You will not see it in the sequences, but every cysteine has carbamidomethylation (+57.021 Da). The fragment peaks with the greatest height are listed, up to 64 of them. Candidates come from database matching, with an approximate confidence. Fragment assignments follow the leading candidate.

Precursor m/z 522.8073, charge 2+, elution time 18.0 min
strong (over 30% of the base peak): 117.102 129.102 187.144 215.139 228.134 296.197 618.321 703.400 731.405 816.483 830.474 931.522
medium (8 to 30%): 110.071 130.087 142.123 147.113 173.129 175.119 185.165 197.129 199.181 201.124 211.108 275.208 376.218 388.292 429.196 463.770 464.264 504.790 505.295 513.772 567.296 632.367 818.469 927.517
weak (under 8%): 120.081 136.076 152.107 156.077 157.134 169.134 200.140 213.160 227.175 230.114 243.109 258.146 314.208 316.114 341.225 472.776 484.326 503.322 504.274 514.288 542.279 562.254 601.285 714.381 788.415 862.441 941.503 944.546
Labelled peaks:
147.113  y1
376.218  y3
504.274  y4
618.321  y5
731.405  y6
830.474  y7
931.522  y8
215.139  b2
314.208  b3
129.102  y1-H2O
130.087  y1-NH3
258.146  y2-NH3
714.381  y6-NH3
197.129  b2-H2O
296.197  b3-H2O
187.144  a2
514.288  parent-NH3++
173.129  int TV-CO
185.165  int VI-CO
200.140  int IN-CO
201.124  int TV
213.160  int VI
228.134  int IN
230.114  int QT
243.109  int NQ
Likeliest peptide: LTVINQTQK [99%]
Modifications: none
Calculated mass: 1043.5975 Da
Mass error: +2.4 ppm
Matched intensity: 56%
Source protein: Large ribosomal subunit protein uL29 (Rpl35, Q6ZWV7)
Residues: 58-66

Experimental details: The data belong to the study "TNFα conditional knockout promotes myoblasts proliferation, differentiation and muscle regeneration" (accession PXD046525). Sample organism: Mus musculus. Experimental condition: material: primary myoblasts; genotype: floxed control (Tnf flox); time: 2 days differentiation; extract: cytoplasmic protein fraction. The proteins had been digested by trypsin. The peptide ions were fragmented by HCD; the mass spectrometer was Orbitrap Exploris 480.